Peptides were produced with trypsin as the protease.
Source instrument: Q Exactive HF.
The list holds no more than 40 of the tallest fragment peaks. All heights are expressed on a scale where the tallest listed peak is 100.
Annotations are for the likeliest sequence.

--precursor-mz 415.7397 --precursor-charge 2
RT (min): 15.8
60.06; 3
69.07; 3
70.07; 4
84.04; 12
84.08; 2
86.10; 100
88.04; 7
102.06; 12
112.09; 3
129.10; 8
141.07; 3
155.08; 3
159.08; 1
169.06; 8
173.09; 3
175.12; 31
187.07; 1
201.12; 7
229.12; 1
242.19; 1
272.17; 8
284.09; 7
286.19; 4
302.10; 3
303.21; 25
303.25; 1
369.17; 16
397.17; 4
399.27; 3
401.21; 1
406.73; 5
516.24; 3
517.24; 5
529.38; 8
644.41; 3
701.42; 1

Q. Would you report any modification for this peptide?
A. No, none to report.

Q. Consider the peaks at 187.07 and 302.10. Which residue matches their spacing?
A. A residue mass of 115.03, that of aspartate (D), matches the observed gap of 115.03.

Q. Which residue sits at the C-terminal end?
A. The residue is arginine (R).

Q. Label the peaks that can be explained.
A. 86.10 [imm(L/I)], 175.12 [y1+], 303.21 [y2+], 102.06 [a1+], 84.04 [imm(E-H2O)], 529.38 [y4+], 169.06 [b2-H2O+], 88.04 [imm(D)], 284.09 [b3-H2O+], 201.12 [internal DI-CO], 406.73 [p-H2O++], 397.17 [b4-H2O+], 286.19 [y2-NH3+], 302.10 [b3+], 644.41 [y5+], 112.09 [imm(R-NH3)], 399.27 [y3-NH3+], 84.08 [imm(K-NH3)], 159.08 [a2+], 701.42 [y6+], 242.19 [internal LK], 187.07 [b2+], 229.12 [internal DI]

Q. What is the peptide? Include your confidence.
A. EGDILKR
Est. probability: 99%
Close rivals: nothing close

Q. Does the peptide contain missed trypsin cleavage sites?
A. No cut occurred after K6, so the count is 1.